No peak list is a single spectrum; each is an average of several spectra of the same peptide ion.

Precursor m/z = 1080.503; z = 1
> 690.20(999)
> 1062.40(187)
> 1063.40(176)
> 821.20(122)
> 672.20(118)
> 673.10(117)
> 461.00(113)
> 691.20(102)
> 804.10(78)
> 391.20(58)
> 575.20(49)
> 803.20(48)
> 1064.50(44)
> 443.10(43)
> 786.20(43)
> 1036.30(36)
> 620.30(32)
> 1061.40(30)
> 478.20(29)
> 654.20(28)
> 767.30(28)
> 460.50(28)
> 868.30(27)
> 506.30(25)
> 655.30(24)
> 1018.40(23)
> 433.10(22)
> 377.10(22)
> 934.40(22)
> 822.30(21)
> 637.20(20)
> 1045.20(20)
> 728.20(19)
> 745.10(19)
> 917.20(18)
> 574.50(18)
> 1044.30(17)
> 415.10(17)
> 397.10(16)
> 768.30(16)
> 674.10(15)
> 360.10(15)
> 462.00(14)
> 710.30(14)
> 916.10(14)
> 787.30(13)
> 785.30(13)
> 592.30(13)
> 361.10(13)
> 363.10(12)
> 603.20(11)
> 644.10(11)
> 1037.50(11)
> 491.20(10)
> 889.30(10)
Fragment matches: y6 = 767.30, b4 = 461.00, b5 +N = 575.20, b6 +D = 690.20, b7 +M = 821.20, b4-H2O = 443.10, b6-H2O = 672.20, b7-H2O = 803.20, p-H2O = 1062.40, b4 isotope = 462.00, b6 isotope = 691.20, y6 isotope = 768.30, b7 isotope = 822.30
Suggested sequence: Q(-17.03)TTFNDMIK
How sure: 99%
Modified residues: cyclisation to pyroglutamate on Q1
Share of listed intensity explained: 61%
Taxon: Escherichia coli
Residues whose order the peaks leave open: Q1-T3, I8-K9

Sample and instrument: The sample was taken from Escherichia coli. Frag. method: CID. Fragment tolerance: 0.5 m/z.